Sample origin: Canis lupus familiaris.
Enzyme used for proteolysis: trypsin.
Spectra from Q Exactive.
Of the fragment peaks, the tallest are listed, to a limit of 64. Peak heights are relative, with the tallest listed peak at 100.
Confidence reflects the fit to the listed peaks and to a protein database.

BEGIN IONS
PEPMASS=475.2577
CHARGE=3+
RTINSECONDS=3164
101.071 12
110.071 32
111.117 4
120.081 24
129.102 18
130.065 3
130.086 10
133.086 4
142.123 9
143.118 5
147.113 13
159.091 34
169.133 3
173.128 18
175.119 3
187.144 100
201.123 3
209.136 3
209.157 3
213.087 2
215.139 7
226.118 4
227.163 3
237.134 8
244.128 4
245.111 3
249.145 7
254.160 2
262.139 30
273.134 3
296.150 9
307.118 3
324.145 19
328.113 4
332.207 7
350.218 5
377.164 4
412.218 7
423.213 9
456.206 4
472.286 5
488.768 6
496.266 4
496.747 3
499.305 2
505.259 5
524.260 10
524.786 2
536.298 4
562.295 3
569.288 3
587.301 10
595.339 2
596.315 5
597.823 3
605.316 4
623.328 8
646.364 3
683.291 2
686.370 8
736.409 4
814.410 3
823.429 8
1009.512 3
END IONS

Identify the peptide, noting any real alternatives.
TISIWHVLPDDK
Match probability: 0.99

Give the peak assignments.
110.071 is imm(H); 129.102 is y1-18; 130.086 is y1-17; 147.113 is y1; 159.091 is imm(W); 173.128 is internal IS-28; 187.144 is a2; 201.123 is internal IS; 213.087 is internal PD; 215.139 is b2; 237.134 is internal HV; 244.128 is y2-18; 245.111 is y2-17; 262.139 is y2; 296.150 is internal WH-28; 324.145 is internal WH; 328.113 is internal PDD; 350.218 is internal HVL; 377.164 is y3; 412.218 is y7^2; 423.213 is internal WHV; 456.206 is y4-18; 496.747 is y8-17^2; 505.259 is y8^2; 524.260 is internal SIWH; 536.298 is internal IWHV; 569.288 is y5-18; 587.301 is y5; 596.315 is y10-18^2; 605.316 is y10^2; 686.370 is y6; 823.429 is y7; 1009.512 is y8

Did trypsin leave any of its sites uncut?
None.

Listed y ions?
y1, y2, y3, y5, y6, y7, y8 and y10.

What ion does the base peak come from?
m/z 187.144 = a2; the first 2 residues (TI), charge 1+, minus CO.